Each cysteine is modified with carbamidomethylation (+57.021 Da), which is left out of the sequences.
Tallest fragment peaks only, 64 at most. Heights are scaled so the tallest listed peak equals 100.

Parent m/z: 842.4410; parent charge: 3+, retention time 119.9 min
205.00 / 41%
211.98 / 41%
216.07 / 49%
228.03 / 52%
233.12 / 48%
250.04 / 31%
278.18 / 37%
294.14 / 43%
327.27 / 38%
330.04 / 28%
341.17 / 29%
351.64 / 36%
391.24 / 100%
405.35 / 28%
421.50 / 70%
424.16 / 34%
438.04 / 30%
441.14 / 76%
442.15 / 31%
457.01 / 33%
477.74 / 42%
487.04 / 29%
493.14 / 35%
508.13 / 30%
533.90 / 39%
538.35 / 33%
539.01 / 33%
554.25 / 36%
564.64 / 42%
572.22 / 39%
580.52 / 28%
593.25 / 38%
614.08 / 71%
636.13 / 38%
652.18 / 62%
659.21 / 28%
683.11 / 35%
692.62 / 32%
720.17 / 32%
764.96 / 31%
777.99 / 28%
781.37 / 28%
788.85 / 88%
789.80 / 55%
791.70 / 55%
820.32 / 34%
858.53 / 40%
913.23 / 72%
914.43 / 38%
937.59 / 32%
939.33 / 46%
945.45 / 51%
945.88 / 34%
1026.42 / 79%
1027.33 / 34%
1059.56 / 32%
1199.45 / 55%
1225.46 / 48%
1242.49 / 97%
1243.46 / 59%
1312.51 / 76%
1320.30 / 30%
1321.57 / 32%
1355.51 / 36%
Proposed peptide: (carb)-LFNDHDQLTDLILLNYIFFK [40%]
Observed mass: 2524.301 Da
Labelled peaks:
  294.14 y2
  441.14 y3
  554.25 y4
  1026.42 b8
  1242.49 b10
  1355.51 b11
  791.70 b13(2+)
  659.21 y16-18(3+)
  442.15 y3 13C
  1027.33 b8 13C
  1243.46 b10 13C

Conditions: Protease for the digest: trypsin. Frag. method: HCD. Fragments were measured at unit resolution, so match them within 0.5 m/z.